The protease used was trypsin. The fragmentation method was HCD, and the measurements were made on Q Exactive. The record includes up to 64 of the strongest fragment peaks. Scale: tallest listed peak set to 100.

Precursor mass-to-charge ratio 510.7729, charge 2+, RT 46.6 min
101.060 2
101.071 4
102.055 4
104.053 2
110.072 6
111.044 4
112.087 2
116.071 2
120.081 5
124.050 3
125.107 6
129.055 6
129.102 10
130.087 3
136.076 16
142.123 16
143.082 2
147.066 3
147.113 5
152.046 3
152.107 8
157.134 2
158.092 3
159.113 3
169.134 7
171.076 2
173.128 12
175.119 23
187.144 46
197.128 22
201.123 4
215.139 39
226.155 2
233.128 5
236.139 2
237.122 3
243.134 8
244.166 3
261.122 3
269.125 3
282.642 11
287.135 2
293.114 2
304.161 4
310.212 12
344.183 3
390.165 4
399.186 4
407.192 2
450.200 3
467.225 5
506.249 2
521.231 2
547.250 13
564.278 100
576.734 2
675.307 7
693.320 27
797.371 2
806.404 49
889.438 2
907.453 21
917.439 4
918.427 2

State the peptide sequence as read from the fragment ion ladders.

The precursor has m/z 510.7729 and charge 2+, which gives a neutral mass of 1019.531 Da.

Start at 19.018 (water plus a proton) and follow the y series from the C-terminus:
y1 175.119: +156.101 = R
y2 304.161: +129.042 = E
y3 467.225: +163.064 = Y
y4 564.278: +97.053 = P
y5 693.320: +129.042 = E
y6 806.404: +113.084 = L/I
y7 907.453: +101.049 = T
What is left from the last y ion to MH+: 113.09 = L/I

Spectrum assigned to LTLEPYER (calc. 1019.529 Da). These steps cannot tell L from I.

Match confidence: very high, 99%
Identified fragments: y1+ 175.119, y2+ 304.161, y3+ 467.225, y4+ 564.278, y4++ 282.642, y5+ 693.320, y6+ 806.404, y7+ 907.453, b2+ 215.139, y1-NH3+ 158.092, y2-NH3+ 287.135, y3-NH3+ 450.200, y4-NH3+ 547.250, y5-H2O+ 675.307, y7-H2O+ 889.438, b2-H2O+ 197.128, b3-H2O+ 310.212, a2+ 187.144, internal PY-CO 233.128, internal LE 243.134, internal PY 261.122, internal YE 293.114, internal TLE 344.183, internal EPY 390.165, immonium E 102.055, immonium R-NH3 112.087, immonium Y 136.076